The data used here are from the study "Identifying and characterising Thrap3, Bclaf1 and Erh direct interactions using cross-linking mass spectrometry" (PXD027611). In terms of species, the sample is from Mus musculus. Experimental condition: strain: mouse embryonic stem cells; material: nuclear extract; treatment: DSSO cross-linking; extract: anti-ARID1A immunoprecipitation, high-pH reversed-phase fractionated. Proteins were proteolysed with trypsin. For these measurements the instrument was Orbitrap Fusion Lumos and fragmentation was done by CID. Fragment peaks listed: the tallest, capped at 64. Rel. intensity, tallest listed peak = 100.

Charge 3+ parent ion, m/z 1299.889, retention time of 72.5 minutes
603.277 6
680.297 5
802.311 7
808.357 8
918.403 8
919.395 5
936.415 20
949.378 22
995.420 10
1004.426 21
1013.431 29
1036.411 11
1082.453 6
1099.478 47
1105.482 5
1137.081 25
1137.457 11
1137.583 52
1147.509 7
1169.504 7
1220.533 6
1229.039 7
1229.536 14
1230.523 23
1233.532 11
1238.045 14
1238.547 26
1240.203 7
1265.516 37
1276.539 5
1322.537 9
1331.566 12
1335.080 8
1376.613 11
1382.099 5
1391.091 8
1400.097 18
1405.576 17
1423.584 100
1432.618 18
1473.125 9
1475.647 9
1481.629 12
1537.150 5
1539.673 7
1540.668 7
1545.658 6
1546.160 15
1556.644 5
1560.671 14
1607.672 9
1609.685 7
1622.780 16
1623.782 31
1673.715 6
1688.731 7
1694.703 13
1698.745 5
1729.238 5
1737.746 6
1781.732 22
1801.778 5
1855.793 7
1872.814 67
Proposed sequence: HDSYGNQFSTQGTPSSSPFPSQQTTMYQQQQQNY, confident, 99%
Share of listed intensity explained: 70%
Bonds covered: 23 of 33
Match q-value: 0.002
Protein match: AT-rich interactive domain-containing protein 1A (Arid1a, A2BH40)
Protein's organism: Mus musculus
Stretches of unproven order: H1-Q7, P14-S15, P18-F19, P20-S21, N33-Y34
Labelled peaks: b13 at 1423.584 | y15 at 1872.814 | y8 at 1099.478 | b11 at 1265.516 | b19^2 at 1013.431 | y9 at 1230.523 | b17 at 1781.732 | b8 at 949.378 | b19-H2O^2 at 1004.426 | y7 at 936.415 | b26^2 at 1400.097 | y11 at 1432.618 | b13-H2O at 1405.576 | b28^2 M+1 at 1546.160 | y12 at 1560.671 | b16 at 1694.703 | y10 at 1331.566 | b27^2 at 1481.629 | b9 at 1036.411 | b23^2 at 1233.532 | b10 at 1137.457 | b15 at 1607.672 | b12 at 1322.537 | b27-NH3^2 at 1473.125 | b26-H2O^2 at 1391.091 | y6 at 808.357 | b29^2 at 1609.685 | y15-NH3 at 1855.793 | y13 at 1688.731 | b7 at 802.311 | b22^2 at 1169.504 | b30^2 at 1673.715 | b31^2 at 1737.746 | y8-NH3 at 1082.453 | internal PSSSPF at 603.277 | b28^2 at 1545.658 | b32^2 at 1801.778 | y5 at 680.297 | b21^2 at 1105.482 | b31-NH3^2 at 1729.238 | y7-NH3 at 919.395 | b28-NH3^2 at 1537.150